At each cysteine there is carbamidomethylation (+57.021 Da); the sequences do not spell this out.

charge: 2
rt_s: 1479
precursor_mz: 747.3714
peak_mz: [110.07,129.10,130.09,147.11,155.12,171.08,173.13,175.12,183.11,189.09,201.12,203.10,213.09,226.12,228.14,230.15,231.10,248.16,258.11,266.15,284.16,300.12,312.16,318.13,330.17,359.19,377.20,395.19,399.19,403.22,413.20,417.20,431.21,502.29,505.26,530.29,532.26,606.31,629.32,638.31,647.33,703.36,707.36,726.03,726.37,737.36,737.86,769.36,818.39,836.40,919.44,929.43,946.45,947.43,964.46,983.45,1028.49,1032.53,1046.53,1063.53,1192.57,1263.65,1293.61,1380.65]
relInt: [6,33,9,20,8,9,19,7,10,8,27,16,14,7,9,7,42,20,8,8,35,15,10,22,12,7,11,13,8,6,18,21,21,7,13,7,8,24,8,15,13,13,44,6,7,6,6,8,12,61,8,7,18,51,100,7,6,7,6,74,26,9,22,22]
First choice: ISTEVQETTQETK
Match confidence: 99%
Modified residues: none
Calculated monoisotopic mass: 1492.7257 Da
Precursor error: +1.7 ppm
Explained intensity: 84%
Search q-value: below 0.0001
Order not fixed by the main ion series: none
Peak annotations: 129.10: y1-H2O, 130.09: y1-NH3, 147.11: y1, 171.08: internal ST-H2O, 173.13: a2, 183.11: b2-H2O, 189.09: internal ST, 201.12: b2, 203.10: internal TT, 213.09: internal TE-H2O, 228.14: internal VQ, 230.15: y2-H2O, 231.10: internal TE, 248.16: y2, 258.11: internal QE, 284.16: b3-H2O, 300.12: internal STE-H2O, 312.16: internal TEV-H2O, 318.13: internal STE, 330.17: internal TEV, 359.19: y3-H2O, 377.20: y3, 403.22: a4, 413.20: b4-H2O, 417.20: internal STEV, 431.21: b4, 502.29: a5, 505.26: y4, 530.29: b5, 532.26: y9²⁺, 606.31: y5, 638.31: y11-H2O²⁺, 707.36: y6, 818.39: y7-H2O, 836.40: y7, 946.45: y8-H2O, 947.43: y8-NH3, 964.46: y8, 1063.53: y9, 1192.57: y10, 1293.61: y11, 1380.65: y12

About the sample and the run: Species: Nasonia vitripennis. Proteolysis was carried out with trypsin. The peptides were measured on Q Exactive HF.